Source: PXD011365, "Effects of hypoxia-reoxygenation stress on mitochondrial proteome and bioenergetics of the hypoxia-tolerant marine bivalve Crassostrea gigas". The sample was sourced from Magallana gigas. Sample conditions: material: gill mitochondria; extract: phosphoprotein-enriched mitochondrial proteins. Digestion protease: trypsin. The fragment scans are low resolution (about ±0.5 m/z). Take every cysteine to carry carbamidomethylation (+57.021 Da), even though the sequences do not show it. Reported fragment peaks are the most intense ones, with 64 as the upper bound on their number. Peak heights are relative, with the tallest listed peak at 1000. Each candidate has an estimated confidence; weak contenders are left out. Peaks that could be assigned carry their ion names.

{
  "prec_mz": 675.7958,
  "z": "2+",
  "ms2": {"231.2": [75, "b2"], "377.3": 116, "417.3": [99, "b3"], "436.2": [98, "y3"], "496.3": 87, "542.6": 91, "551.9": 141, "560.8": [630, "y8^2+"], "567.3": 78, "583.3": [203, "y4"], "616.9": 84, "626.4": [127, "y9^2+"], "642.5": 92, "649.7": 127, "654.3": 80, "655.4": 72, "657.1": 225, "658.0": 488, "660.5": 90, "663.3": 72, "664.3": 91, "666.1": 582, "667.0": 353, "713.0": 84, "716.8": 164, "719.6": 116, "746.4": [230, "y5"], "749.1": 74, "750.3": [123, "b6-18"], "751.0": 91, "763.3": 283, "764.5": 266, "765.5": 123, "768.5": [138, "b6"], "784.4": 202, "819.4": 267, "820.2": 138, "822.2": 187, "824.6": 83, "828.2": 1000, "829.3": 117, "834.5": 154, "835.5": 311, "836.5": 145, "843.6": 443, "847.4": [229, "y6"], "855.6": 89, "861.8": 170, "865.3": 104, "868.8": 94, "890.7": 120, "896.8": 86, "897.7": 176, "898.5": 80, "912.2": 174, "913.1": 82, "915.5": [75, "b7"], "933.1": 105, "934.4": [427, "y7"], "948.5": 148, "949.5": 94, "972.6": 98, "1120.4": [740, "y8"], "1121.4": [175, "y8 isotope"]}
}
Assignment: VMWSTYFECK - confident
Monoisotopic mass: 1349.5784 Da
Precursor mass error: -1.0 ppm
Bonds covered: 7 of 9
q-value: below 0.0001
Residues whose order the peaks leave open: E8-K10